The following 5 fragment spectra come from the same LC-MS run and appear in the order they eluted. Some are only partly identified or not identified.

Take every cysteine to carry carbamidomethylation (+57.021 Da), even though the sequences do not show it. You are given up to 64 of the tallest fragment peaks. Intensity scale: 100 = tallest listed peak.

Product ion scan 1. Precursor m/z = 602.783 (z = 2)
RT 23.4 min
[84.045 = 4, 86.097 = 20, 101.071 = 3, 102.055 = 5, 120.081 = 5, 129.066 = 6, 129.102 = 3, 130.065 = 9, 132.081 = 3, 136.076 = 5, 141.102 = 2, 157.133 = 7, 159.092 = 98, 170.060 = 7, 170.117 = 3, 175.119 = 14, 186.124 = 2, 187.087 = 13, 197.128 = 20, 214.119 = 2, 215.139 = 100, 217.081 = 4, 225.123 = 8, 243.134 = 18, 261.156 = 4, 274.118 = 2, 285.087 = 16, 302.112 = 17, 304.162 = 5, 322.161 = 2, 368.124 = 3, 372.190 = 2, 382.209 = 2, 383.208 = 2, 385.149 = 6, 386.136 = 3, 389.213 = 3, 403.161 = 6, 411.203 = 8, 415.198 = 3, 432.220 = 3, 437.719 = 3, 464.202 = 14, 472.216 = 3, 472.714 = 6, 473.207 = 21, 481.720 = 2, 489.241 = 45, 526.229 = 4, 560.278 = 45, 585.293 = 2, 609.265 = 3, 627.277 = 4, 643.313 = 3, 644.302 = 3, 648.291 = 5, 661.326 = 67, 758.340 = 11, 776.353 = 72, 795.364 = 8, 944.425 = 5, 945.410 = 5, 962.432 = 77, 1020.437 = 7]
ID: Q(+0.98)IWDTAGQER, 50%; Q(+0.98)LWDTAGQER, 50%
Peak assignments (first sequence):
215.14  a2+
159.09  Imm-W
962.43  y8+
776.35  y7+
661.33  y6+
560.28  y5+
489.24  y4+
473.21  y8-NH3++
86.10  Imm-L/I
243.13  b2+
302.11  int WD
175.12  y1+
758.34  y7-H2O+
225.12  b2-H2O+
411.20  b3-H2O+
472.71  y8-H2O++
129.07  int AG
403.16  int WDT
385.15  int WDT-H2O
102.06  a1+
304.16  y2+
944.43  y8-H2O+
945.41  y8-NH3+
627.28  b5-H2O+
526.23  b4-H2O+
217.08  int DT
84.05  Imm-E-H2O
432.22  y3+
643.31  y6-H2O+
101.07  Imm-Q
644.30  y6-NH3+
472.22  y4-NH3+
415.20  y3-NH3+
274.12  int WD-CO
322.16  y6-H2O++
481.72  y8++

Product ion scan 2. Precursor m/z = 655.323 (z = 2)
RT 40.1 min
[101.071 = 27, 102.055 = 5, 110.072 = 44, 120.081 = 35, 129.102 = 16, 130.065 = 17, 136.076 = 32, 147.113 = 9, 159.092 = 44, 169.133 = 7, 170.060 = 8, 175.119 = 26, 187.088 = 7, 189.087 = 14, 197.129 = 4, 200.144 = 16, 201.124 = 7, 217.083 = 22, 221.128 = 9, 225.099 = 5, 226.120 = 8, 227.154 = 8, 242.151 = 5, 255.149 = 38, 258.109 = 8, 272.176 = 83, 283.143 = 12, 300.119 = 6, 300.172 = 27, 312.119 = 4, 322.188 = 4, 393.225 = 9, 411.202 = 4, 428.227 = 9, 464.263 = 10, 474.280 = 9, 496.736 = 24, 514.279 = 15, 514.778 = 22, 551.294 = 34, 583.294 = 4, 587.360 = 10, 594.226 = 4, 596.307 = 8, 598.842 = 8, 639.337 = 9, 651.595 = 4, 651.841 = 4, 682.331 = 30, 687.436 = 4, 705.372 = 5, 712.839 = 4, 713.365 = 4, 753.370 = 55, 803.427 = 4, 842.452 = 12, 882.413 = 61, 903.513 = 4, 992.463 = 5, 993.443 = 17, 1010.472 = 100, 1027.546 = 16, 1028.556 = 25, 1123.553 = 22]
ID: WLQEAMSAAFR, 99%
Order taken from the database: none
Peak assignments:
1010.47  y9+
272.18  a2+
882.41  y8+
753.37  y7+
159.09  Imm-W
120.08  Imm-F
551.29  y5+
682.33  y6+
101.07  Imm-Q
300.17  b2+
175.12  y1+
496.74  y9-H2O++
1123.55  y10+
993.44  y9-NH3+
464.26  y4+
428.23  b3+
393.23  y3+
258.11  int QE
992.46  y9-H2O+
242.15  int LQ
102.06  Imm-E
411.20  b3-NH3+
322.19  y2+

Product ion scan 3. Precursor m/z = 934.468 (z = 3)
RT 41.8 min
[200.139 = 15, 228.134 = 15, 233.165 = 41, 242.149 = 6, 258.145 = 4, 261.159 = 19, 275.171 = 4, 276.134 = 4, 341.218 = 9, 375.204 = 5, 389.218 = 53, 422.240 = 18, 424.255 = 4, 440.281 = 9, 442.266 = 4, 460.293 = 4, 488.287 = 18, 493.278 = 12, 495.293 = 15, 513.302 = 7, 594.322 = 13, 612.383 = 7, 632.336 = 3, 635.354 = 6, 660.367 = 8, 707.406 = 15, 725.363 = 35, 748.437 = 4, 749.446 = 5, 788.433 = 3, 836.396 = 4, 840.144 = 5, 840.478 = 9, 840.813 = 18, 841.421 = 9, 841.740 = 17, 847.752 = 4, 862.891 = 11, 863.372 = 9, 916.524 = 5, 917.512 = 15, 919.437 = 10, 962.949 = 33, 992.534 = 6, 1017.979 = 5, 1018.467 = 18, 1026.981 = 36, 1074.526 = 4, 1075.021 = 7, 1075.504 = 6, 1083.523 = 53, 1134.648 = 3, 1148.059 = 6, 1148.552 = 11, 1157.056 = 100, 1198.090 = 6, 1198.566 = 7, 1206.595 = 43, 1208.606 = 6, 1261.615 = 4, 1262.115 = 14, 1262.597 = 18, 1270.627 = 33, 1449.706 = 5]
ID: FIQVFLQSICDGERDENHPNLIR isolated at M+1, 90%
Order taken from the database: F1-I2, C10-D11, G12-E13, R14-D15, E16-N17, P19-R23
Peak assignments:
1157.06  y19++
389.22  b3+
1083.52  y18++
1206.60  y20++
233.17  a2+
1026.98  y17++
725.36  y12++
962.95  y16++
1270.63  y21++
261.16  b2+
1018.47  y17-NH3++
488.29  b4+
228.13  int QV
200.14  int QV-CO
1262.12  y21-NH3++
1148.55  y19-NH3++
862.89  y14++
919.44  y15++
341.22  int IQV
612.38  y5+
1075.02  y18-NH3++
992.53  y8+
1148.06  y19-H2O++
1198.09  y20-NH3++
242.15  int IQ
635.35  b5+
375.20  int QVF
1017.98  b17-NH3++
1449.71  y12+
749.45  y6+
748.44  b6+
442.27  int LQSI
460.29  a4+
1261.62  y21-H2O++
1074.53  y18-H2O++
632.34  y10++

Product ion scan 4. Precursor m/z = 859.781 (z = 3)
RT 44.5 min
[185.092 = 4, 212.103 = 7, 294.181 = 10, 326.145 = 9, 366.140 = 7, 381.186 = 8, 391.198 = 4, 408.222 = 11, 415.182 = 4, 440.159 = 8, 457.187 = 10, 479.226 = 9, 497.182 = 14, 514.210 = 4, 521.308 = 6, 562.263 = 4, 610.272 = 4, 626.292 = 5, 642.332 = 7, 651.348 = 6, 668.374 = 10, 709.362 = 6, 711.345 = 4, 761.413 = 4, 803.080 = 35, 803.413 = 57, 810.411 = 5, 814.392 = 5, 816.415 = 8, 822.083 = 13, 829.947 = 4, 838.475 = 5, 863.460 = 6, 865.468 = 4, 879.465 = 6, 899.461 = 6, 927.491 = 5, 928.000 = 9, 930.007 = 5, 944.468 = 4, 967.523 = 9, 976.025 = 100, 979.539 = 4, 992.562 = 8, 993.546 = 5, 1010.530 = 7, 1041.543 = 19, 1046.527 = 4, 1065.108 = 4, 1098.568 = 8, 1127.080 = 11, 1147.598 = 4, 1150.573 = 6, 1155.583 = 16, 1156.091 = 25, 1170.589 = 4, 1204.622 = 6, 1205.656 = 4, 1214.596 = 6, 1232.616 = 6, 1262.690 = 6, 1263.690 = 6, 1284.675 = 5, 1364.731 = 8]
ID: IGPGGNMPGYLRPETAQGIFLNFK, 99%
Order taken from the database: G9-R12, P13-Q17, G18-I19, F23-K24
Peak assignments:
976.03  y17++
803.41  y22+++ isotope
803.08  y22+++
1156.09  y21++ isotope
1041.54  y18++
1155.58  y21++
822.08  y23+++
1127.08  y20++
408.22  y3+
457.19  int PGGNM
294.18  y2+
668.37  y5+
928.00  y16++ isotope
967.52  y17-NH3++
479.23  b6-NH3+
326.15  int PGGN
1098.57  y19++
1364.73  y12+
212.10  int GPG
521.31  y4+
651.35  y5-NH3+
1232.62  y23++
927.49  y16++
838.48  y7+
711.35  b14-H2O++
610.27  b7-NH3+
391.20  y3-NH3+

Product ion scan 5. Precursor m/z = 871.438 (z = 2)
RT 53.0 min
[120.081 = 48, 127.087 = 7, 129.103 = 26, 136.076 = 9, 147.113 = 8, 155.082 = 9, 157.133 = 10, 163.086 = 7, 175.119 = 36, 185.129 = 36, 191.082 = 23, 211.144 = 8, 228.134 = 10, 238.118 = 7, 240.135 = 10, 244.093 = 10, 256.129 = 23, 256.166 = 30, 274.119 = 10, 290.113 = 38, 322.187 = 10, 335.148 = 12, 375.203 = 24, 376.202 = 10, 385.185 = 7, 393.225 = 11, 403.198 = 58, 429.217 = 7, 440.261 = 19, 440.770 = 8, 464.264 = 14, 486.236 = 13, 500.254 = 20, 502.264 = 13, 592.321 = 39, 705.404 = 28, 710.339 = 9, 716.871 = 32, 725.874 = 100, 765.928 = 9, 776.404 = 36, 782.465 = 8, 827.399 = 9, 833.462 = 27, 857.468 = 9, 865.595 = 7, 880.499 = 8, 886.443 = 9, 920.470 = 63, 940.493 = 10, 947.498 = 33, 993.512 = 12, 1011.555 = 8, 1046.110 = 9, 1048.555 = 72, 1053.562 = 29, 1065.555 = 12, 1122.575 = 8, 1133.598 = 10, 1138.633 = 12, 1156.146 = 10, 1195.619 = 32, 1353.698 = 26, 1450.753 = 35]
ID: (+43.01)-FTPGTFTNQIQAAFR, 99%
Order taken from the database: G4-T5
Peak assignments:
725.87  y13++
1048.56  y9+
403.20  int PGTF
120.08  Imm-F
592.32  y5+
776.40  y14++
175.12  y1+
1450.75  y13+
947.50  y8+
1195.62  y10+
716.87  y13-H2O++
705.40  y6+
833.46  y7+
1353.70  y12+
191.08  b1+
256.13  int TPG
464.26  y4+
393.23  y3+
274.12  b2-H2O+
322.19  y2+
376.20  y3-NH3+
155.08  int PG
163.09  a1+
238.12  int TPG-H2O
127.09  int PG-CO

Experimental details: The biological source of the sample is Homo sapiens. Conditions of this sample: run type: fraction series; strain: Hep3B; material: cells; health: hepatocellular carcinoma; method: Q Exactive, data-dependent LC-MS/MS; fraction: fraction 19. The fragments were produced by HCD.